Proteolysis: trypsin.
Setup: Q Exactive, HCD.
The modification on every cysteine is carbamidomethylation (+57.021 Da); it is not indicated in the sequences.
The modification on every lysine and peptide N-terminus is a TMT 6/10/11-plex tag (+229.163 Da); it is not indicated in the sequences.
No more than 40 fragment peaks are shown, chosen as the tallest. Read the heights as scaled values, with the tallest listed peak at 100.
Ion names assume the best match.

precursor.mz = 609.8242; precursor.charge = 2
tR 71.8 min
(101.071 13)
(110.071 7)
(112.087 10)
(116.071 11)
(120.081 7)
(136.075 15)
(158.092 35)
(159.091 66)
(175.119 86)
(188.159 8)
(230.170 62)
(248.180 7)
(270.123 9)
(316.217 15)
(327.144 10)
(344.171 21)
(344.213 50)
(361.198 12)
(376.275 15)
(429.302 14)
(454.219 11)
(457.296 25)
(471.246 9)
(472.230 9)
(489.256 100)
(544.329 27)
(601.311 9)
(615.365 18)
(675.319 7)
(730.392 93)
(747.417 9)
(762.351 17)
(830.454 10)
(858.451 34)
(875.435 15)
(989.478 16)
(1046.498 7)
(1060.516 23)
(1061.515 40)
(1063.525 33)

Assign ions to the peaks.
101.071 (immonium Q), 112.087 (immonium R-NH3), 158.092 (y1-NH3), 159.091 (immonium W), 175.119 (y1), 230.170 (tag ion), 316.217 (a1), 344.171 (y2-NH3), 344.213 (b1), 361.198 (y2), 429.302 (a2), 457.296 (b2), 471.246 (y3-H2O), 472.230 (y3-NH3), 489.256 (y3), 544.329 (b3), 601.311 (p-NH3 2+), 615.365 (b4), 675.319 (y5), 730.392 (b5), 762.351 (y6), 830.454 (a6), 858.451 (b6), 875.435 (y7)

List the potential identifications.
{"NLSADQWR": "99%"}

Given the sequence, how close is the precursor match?
Theoretical m/z 609.8251; mass error -1.4 ppm.

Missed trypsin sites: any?
None.

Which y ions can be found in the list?
y1, y2, y3, y5, y6 and y7.